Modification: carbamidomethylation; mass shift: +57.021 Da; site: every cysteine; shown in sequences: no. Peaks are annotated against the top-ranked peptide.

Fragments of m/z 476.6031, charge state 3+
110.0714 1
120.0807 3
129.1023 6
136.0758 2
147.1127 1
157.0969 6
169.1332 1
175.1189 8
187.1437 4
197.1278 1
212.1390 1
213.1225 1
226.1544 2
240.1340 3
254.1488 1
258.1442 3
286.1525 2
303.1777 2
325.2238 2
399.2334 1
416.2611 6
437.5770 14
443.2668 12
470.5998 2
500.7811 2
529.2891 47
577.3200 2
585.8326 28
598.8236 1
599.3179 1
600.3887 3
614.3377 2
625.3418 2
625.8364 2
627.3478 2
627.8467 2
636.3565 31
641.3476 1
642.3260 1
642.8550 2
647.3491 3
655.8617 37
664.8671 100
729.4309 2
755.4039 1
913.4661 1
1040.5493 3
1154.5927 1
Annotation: 664.8671 y12^2+, 529.2891 y9^2+, 655.8617 y12-H2O^2+, 636.3565 y11^2+, 585.8326 y10^2+, 443.2668 y7^2+, 175.1189 y1, 129.1023 a2, 157.0969 b2, 416.2611 y3, 258.1442 b3, 240.1340 b3-H2O, 600.3887 y5, 1040.5493 y9-NH3, 627.8467 y11-NH3^2+, 729.4309 y6, 303.1777 y2, 470.5998 precursor-H2O^3+, 500.7811 y8^2+, 286.1525 y2-NH3, 577.3200 y10-NH3^2+, 627.3478 b12^2+, 399.2334 y3-NH3
Sequence: VGTLGDREAILQR
Confidence: very high, 99%
Alternatives: -
Modified residues: none
Precursor error: -1.2 ppm
Order not shown by the fragments: A9-I10

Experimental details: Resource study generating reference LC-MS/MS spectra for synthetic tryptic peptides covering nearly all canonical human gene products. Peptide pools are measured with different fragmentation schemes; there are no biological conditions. Sample details: run type: standard. Fragmented by HCD. Source: synthetic peptides.